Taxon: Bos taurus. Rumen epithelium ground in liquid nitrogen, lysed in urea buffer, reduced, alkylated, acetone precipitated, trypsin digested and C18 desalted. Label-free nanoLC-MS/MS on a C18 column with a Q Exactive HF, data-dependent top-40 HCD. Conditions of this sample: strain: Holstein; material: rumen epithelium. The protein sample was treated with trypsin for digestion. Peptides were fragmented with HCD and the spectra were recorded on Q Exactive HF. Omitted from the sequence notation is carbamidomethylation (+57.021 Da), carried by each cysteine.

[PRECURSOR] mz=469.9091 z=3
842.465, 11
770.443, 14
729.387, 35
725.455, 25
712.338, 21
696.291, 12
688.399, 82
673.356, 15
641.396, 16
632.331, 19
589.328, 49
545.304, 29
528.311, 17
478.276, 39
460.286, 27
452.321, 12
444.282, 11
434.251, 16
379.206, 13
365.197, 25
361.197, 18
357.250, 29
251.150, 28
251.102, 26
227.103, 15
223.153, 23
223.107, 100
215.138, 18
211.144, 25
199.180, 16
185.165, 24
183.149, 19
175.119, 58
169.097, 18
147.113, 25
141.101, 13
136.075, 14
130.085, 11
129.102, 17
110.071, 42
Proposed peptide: HLQVPCQELQR, 0.99
Calculated mass: 1406.7089 Da; Precursor error: -2.4 ppm; Intensity explained: 26%; Bond coverage: 6 of 10; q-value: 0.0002; Species: Bos taurus; Observed mass: 1406.705 Da
Peak identities: 110.071: Imm-H, 175.119: y1, 223.153: a2, 251.150: b2, 361.197: b3-H2O, 379.206: b3, 478.276: b4, 545.304: y4, 673.356: y5